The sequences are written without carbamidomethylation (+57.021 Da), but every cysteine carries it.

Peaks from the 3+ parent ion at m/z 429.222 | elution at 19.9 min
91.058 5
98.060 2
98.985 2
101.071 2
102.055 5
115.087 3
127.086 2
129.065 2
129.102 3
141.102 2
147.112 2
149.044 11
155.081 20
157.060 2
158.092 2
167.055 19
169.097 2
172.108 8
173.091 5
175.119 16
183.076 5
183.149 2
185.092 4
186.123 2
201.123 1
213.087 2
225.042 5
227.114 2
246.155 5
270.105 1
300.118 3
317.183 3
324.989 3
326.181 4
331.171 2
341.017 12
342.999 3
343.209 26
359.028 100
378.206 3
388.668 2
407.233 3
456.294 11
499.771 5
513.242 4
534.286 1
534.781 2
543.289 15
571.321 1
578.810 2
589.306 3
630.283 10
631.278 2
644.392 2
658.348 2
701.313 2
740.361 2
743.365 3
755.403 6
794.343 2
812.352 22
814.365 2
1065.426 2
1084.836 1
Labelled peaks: y1 = 175.119, y2 = 246.155, y3 = 343.209, y3++ = 172.108, y4 = 456.294, y5 = 571.321, y6 = 658.348, y7 = 755.403, y7++ = 378.206, y9++ = 499.771, y10++ = 543.289, y11++ = 578.810, y1-NH3 = 158.092, y3-NH3 = 326.181, y10-H2O++ = 534.286, y10-NH3++ = 534.781, b2-H2O = 183.076, b3-H2O = 270.105, b5-H2O = 513.242, b8-H2O = 812.352, a1 = 102.055, a2 = 173.091, internal-PSD = 300.118, internal-SSR = 331.171
Assignment: EASSRPSDLPAR
ID confidence: 0.99
Calculated mass: 1284.6422 Da; Explained intensity: 39%; Bonds covered: 10 of 11; Precursor neutral mass: 1284.644 Da

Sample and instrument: Proteins were digested with trypsin. Spectra were recorded on Q Exactive using HCD fragmentation.